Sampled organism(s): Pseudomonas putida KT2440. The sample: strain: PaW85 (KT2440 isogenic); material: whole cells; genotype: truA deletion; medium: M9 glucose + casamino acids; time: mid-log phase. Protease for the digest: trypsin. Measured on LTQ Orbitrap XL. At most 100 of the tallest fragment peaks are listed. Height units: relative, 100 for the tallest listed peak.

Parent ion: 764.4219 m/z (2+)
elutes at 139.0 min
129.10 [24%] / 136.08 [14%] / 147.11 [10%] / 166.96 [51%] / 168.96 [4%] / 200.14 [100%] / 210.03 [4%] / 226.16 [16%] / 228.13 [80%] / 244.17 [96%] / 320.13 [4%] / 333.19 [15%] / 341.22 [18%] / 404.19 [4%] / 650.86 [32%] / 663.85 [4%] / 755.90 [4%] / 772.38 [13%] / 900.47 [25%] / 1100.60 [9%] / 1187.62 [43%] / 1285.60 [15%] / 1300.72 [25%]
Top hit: NILSTVKDVAENPK (near certain, 99%)
Mods: none
Calculated monoisotopic mass: 1526.8304 Da
Precursor mass error: -0.8 ppm
Explained intensity: 81%
Bonds covered: 7 of 13
Protein match: Methionine ABC transporter, periplasmic binding protein (metQ, Q88RL7)
Species: Pseudomonas putida
Residues the ladder does not order: N1-I2, T5-V6, D8-N12
Peak labels: y1-18 129.10, y1 147.11, a2 200.14, y2-18 226.16, b2 228.13, y2 244.17, b3 341.22, y12^2 650.86, prec-17^2 755.90, y7 772.38, y8 900.47, y10 1100.60, y11 1187.62, y12 1300.72